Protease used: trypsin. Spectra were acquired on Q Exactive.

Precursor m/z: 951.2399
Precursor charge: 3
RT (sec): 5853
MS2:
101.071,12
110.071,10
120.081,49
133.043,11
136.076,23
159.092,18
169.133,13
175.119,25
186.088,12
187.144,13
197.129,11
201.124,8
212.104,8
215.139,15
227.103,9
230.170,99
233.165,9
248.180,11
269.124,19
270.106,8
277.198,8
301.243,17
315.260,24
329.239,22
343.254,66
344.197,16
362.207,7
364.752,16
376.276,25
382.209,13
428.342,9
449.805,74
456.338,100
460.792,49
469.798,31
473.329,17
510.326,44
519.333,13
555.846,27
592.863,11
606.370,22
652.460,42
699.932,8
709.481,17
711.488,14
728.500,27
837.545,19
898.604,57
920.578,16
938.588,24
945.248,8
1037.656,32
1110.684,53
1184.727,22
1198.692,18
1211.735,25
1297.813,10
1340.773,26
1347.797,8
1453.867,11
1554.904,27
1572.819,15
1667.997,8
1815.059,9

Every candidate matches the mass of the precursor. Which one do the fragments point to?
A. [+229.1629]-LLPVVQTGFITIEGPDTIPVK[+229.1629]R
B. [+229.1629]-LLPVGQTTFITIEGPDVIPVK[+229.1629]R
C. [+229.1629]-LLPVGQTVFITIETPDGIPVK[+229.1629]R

Option: C; peptide: [+229.1629]-LLPVGQTVFITIETPDGIPVK[+229.1629]R. Totals of matched b and y ions: 17 for A, 10 for B and 24 for C.

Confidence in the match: almost certain, 99%
Marked peaks:
m/z 175.119: y(1)+
m/z 728.500: y(4)+
m/z 364.752: y(4)++
m/z 898.604: y(6)+
m/z 449.805: y(6)++
m/z 1110.684: y(8)+
m/z 555.846: y(8)++
m/z 1211.735: y(9)+
m/z 606.370: y(9)++
m/z 1340.773: y(10)+
m/z 1453.867: y(11)+
m/z 1554.904: y(12)+
m/z 1667.997: y(13)+
m/z 1815.059: y(14)+
m/z 1198.692: y(20)++
m/z 343.254: b(1)+
m/z 456.338: b(2)+
m/z 652.460: b(4)+
m/z 709.481: b(5)+
m/z 837.545: b(6)+
m/z 938.588: b(7)+
m/z 1037.656: b(8)+
m/z 1184.727: b(9)+
m/z 1297.813: b(10)+
m/z 920.578: b(7)-H2O+
m/z 315.260: a(1)+
m/z 428.342: a(2)+
m/z 169.133: int. PV-CO
m/z 186.088: int. GQ
m/z 187.144: int. IT-CO
m/z 197.129: int. PV
m/z 201.124: int. TV
m/z 215.139: int. IT
m/z 344.197: int. FIT-H2O
m/z 362.207: int. FIT
m/z 382.209: int. PVGQ
m/z 101.071: Imm-Q
m/z 120.081: Imm-F
m/z 230.170: whole tag